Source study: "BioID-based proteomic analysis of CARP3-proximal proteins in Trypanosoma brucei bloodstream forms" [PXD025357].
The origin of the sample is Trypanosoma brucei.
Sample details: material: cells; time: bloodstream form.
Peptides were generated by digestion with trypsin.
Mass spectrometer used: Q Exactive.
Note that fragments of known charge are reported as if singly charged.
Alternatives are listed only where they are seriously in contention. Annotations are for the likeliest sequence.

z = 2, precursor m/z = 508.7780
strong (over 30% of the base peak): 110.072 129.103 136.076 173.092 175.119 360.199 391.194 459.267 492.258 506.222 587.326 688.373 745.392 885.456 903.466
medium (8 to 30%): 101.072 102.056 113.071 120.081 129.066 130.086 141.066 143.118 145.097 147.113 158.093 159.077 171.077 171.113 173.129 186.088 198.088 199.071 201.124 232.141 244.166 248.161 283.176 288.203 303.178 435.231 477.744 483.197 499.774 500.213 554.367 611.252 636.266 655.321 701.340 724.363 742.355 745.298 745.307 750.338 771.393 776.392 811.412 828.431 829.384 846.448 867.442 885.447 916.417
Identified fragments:
ion	m/z
y1 +R	175.12
y2 +G	232.14
y3 +Q	360.20
y4 +V	459.27
y5 +Q	587.33
y6 +T	688.37
y7 +G	745.39
y8 +T	846.45
y9 +G	903.47
b2 +IG	171.11
y1-NH3	158.09
y8-H2O	828.43
y9-H2O	885.46
a2	143.12
a3	244.17
precursor-H2O++	499.77
immonium Q	101.07
Best candidate: IGTGTQVQGR
Reliability: 99%
Molecular formula: C41H73N15O15
Calculated monoisotopic mass: 1015.5411 Da
Share of listed intensity explained: 39%
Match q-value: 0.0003
From protein: CH-like domain-containing protein (Tb08.29H22.870, Q57VY9)
Stretches of unproven order: none